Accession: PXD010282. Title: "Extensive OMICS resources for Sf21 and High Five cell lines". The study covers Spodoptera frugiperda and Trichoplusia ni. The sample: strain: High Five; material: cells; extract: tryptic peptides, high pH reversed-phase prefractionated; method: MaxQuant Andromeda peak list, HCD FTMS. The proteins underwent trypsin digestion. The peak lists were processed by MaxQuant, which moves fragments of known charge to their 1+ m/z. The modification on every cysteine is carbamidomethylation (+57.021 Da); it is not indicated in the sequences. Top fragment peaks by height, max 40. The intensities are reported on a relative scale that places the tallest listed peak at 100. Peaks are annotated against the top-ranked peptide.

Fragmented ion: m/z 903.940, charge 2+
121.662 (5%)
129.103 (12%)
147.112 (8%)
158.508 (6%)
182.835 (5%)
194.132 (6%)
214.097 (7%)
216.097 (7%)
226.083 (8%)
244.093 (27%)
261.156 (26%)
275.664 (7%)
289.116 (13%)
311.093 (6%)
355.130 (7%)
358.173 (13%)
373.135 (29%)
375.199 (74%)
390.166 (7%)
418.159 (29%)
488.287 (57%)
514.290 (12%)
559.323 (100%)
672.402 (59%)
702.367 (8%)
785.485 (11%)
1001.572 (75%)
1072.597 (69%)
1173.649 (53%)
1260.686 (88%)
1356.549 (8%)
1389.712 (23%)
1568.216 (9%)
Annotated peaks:
147.112 → y1 +K
261.156 → y2 +N
375.199 → y3 +N
488.287 → y4 +L
559.323 → y5 +A
672.402 → y6 +I
785.485 → y7 +I
1001.572 → y9 +SE
1072.597 → y10 +A
1173.649 → y11 +T
1260.686 → y12 +S
1389.712 → y13 +E
289.116 → b3 +SSN
418.159 → b4 +E
129.103 → y1-H2O
358.173 → y3-NH3
390.166 → a4
216.097 → internal-NE-CO
226.083 → internal-NE-H2O
244.093 → internal-NE
373.135 → internal-NEE
Likeliest peptide: SSNEESTASEIIALNNK, high, 99%
Modifications: none; Chemical formula: C73H123N21O32; Monoisotopic mass: 1805.8643 Da; Bonds covered: 13 of 16; Observed mass: 1805.865 Da; Residues the ladder does not order: S1-N3, S9-E10